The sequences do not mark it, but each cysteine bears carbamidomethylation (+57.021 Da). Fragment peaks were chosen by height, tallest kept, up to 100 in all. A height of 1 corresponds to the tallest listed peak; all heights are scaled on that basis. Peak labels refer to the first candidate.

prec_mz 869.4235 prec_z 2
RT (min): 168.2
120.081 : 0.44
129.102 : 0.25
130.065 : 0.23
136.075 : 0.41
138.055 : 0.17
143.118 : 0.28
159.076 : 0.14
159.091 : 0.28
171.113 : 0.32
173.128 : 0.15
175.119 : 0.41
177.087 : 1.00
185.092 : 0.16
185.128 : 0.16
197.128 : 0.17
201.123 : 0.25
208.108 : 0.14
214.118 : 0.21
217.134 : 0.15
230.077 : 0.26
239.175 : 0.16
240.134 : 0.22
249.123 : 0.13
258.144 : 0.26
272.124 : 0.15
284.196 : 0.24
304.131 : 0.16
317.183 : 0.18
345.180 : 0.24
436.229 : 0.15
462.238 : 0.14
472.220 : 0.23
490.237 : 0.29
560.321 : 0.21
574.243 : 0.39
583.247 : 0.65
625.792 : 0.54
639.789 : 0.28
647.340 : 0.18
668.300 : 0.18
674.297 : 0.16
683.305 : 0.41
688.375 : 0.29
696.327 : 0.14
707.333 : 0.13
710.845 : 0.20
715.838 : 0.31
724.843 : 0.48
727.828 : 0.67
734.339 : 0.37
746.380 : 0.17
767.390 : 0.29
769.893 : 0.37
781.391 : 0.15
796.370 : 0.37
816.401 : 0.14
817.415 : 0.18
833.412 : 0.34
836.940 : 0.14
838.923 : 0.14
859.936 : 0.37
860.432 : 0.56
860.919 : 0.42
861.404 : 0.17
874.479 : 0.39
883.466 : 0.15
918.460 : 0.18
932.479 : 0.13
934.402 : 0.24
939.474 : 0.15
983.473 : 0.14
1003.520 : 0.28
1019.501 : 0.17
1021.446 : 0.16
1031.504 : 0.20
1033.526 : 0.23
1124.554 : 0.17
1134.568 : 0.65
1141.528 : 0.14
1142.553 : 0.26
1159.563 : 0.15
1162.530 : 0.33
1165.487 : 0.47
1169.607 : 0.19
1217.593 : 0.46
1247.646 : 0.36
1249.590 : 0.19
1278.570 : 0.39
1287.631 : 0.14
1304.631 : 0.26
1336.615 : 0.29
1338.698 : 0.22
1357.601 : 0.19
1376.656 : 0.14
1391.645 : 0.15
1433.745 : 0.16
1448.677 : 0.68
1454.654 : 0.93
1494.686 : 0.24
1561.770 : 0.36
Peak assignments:
177.087: y2 +SA
707.333: y7
1141.528: y10 +DRY
1357.601: y12 +SE
1454.654: y13 +P
727.828: y13²⁺
171.113: b2 +LG
284.196: b3 +L
1031.504: b9
1217.593: b10 +W
1304.631: b11 +S
1391.645: b12 +S
696.327: b12²⁺
1448.677: b13 +G
724.843: b13²⁺
1561.770: b14 +I
781.391: b14²⁺
159.076: y2-H2O
715.838: b13-H2O²⁺
143.118: a2
1003.520: a9
860.919: p-NH3²⁺
240.134: internal-SGI-H2O
258.144: internal-SGI
136.075: immonium Y
159.091: immonium W
First choice: LGLPSEDRYWSSGISA
How sure: very high, 99%
Other candidates: -
Modifications: none
Formula: C77H116N20O26
Mass error: -2.6 ppm
Bonds covered: 10 of 15
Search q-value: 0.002
Measured neutral mass: 1736.832 Da
Cleavage: one end was not made by the enzyme
Order not fixed by the main ion series: L1-G2, S5-E6, D7-Y9, S15-A16

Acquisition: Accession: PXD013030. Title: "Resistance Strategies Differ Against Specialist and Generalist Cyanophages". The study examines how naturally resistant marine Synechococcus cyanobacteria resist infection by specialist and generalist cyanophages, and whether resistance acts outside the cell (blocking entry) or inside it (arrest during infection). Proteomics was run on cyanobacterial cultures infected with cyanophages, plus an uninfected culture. The sample: organism: Synechococcus; treatment: uninfected. For digestion, trypsin was used. Instrument: Q Exactive, HCD.